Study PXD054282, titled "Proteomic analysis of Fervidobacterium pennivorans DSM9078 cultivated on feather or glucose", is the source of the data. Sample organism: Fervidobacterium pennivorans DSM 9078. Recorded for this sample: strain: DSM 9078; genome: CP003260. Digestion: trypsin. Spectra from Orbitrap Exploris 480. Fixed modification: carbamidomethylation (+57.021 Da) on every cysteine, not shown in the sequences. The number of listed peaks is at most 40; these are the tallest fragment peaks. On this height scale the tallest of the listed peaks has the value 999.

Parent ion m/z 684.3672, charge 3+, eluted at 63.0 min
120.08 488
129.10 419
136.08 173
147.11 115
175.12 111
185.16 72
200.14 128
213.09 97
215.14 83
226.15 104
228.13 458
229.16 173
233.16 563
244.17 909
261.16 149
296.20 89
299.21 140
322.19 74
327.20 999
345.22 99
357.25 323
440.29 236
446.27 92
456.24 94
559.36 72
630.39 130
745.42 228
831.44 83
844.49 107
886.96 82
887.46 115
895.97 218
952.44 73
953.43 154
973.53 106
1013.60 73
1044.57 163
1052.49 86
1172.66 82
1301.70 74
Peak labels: 120.08 (imm F) | 175.12 (y1) | 233.16 (a2) | 261.16 (b2) | 446.27 (y4) | 559.36 (y5) | 630.39 (y6) | 745.42 (y7) | 831.44 (y15^2) | 844.49 (y8) | 886.96 (y16-18^2) | 887.46 (y16-17^2) | 895.97 (y16^2) | 973.53 (y9) | 1044.57 (y10) | 1172.66 (y11) | 1301.70 (y12)
Top hit: FIETMKEKAEVDALTGLR (prob. 99%)
Modifications: none
Chemical formula: C90H151N23O29S
Theoretical neutral mass: 2050.0769 Da
Mass error: +1.4 ppm
Intensity explained: 36%
Bond coverage: 12 of 17
Source protein: Diguanylate cyclase (GGDEF) domain-containing protein (Ferpe_1152, H9UCK9)
Protein positions: 622-639
Organism: Fervidobacterium pennivorans
Observed mass: 2050.080 Da